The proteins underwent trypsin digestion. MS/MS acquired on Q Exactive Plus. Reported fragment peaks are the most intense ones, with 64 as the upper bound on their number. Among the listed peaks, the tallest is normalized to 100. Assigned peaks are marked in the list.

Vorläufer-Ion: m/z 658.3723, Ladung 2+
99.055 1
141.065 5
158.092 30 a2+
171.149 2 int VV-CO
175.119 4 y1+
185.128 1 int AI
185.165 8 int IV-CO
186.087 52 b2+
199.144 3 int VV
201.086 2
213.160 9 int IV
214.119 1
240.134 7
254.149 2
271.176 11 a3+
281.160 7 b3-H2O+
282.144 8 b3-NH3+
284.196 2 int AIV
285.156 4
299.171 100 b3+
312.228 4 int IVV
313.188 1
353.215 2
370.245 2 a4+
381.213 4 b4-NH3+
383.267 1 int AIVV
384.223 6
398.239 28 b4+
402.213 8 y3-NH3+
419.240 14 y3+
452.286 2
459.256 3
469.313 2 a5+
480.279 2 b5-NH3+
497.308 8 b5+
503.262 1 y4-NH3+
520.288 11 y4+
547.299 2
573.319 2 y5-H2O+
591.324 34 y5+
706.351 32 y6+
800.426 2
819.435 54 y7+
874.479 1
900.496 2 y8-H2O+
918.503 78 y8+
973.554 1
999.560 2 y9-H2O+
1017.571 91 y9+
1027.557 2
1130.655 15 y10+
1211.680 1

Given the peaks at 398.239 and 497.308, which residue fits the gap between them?
Observed difference: 99.069. Matching residue: valine (V). Residue mass: 99.068.

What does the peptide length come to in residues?
The peptide is 12 residues long.

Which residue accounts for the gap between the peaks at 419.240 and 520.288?
The gap amounts to 101.048; the matching residue is threonine (T) at residue mass 101.048.

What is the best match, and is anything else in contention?
* NAIVVIDATPFR [99%]

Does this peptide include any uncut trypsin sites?
Count: 0.

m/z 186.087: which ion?
The peak at m/z 186.087 is the ion b2+, which here means the first 2 residues (NA), charge 1+.